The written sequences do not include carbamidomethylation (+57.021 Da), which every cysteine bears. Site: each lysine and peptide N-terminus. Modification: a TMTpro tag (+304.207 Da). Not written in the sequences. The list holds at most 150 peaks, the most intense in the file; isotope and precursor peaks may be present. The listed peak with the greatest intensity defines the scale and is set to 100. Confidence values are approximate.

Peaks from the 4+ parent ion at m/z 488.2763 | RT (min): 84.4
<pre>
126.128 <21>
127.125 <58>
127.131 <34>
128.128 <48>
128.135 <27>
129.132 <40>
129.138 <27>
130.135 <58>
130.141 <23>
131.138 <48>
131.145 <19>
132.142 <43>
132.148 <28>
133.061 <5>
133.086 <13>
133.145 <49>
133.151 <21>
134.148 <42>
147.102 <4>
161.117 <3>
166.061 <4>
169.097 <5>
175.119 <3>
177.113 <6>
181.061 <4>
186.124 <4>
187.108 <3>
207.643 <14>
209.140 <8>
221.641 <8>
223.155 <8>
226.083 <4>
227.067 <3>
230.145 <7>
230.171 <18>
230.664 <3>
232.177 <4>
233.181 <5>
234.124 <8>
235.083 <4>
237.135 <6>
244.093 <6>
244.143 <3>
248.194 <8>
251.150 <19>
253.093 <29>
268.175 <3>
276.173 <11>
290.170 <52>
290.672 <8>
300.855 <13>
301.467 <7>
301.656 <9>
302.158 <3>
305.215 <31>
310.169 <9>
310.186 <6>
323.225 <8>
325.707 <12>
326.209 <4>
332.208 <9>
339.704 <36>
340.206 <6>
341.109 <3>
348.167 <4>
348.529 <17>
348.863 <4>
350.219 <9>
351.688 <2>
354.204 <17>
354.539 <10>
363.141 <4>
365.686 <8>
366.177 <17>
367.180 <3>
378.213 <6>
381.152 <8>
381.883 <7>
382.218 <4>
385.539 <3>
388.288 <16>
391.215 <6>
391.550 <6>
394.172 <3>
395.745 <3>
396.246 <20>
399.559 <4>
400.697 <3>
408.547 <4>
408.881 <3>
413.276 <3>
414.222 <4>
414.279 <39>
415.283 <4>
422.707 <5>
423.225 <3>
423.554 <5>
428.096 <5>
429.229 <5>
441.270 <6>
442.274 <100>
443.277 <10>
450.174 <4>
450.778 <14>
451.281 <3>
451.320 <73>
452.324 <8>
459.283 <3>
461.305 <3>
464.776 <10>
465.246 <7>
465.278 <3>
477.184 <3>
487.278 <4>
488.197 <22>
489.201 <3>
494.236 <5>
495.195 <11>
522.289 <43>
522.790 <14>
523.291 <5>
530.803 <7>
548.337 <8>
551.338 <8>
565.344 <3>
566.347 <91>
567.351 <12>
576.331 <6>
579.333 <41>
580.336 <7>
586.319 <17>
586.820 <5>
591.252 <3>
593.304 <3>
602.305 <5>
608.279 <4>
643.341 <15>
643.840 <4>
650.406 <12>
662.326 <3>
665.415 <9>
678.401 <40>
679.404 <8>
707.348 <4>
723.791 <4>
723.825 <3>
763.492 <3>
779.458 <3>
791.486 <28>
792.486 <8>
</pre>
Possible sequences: {"HHVLHDQNVDK": "99%"}
PTMs: only the fixed ones
Formula: C73[13C]14H138N22[15N]4O24
Calculated monoisotopic mass: 1949.0728 Da
Backbone bonds with an ion: 10 of 10
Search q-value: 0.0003
Protein match: 2-oxoglutarate dehydrogenase complex component E1 (Ogdh, Q60597)
Precursor neutral mass: 1949.076 Da
Residues whose order the peaks leave open: none
Assigned peaks:
442.274: b1
566.347: y2
451.320: y1
130.135: reporter ion
127.125: reporter ion
290.170: b2(2+)
133.145: reporter ion
131.138: reporter ion
128.128: reporter ion
132.142: reporter ion
522.289: b6(2+)
134.148: reporter ion
579.333: b2
129.132: reporter ion
678.401: b3
414.279: a1
339.704: b3(2+)
127.131: reporter ion
305.215: whole tag
253.093: HD internal
132.148: reporter ion
791.486: b4
128.135: reporter ion
129.138: reporter ion
130.141: reporter ion
126.128: reporter ion
133.151: reporter ion
396.246: b4(2+)
131.145: reporter ion
251.150: LH internal
348.529: b6(3+)
586.319: b7(2+)
366.177: LHD internal
643.341: b8(2+)
522.790: b6(2+) isotope
567.351: y2 isotope
650.406: a3
495.195: HDQN internal
464.776: b5(2+)
443.277: b1 isotope
665.415: y3
350.219: HVL internal
792.486: b4 isotope
290.672: b2(2+) isotope
223.155: LH-28 internal
381.152: HDQ internal
452.324: y1 isotope
221.641: b1(2+)
551.338: a2
209.140: HV-28 internal
679.404: b3 isotope
548.337: y2-18
580.336: b2 isotope
465.246: VLHD internal
237.135: HV internal
340.206: b3(2+) isotope
310.186: b5(3+)
391.215: b7(3+)
391.550: b7(3+) isotope
244.093: DQ internal
494.236: LHDQ internal
523.291: b6(2+) 2nd isotope
586.820: b7(2+) isotope
429.229: b8(3+)
415.283: a1 isotope
487.278: HVLH internal
348.863: b6(3+) isotope
643.840: b8(2+) isotope
465.278: b5(2+) isotope
367.180: LHD internal isotope
779.458: y4
763.492: a4

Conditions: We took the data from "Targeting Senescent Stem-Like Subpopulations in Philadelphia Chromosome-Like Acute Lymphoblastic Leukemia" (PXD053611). The sample was obtained from Mus musculus. Recorded for this sample: run type: fraction series; material: leukemia cells from xenograft; health: CRLF2-rearranged Ph-like B-cell acute lymphoblastic leukemia; treatment: ruxolitinib in vivo; extract: TiO2 phosphopeptide enrichment; mixed channels: ruxolitinib 0, 3, 7, 28, 56 days in two xenograft models; fraction: 20. Digest: trypsin. The instrument in this experiment was Q Exactive HF; ions were fragmented by HCD.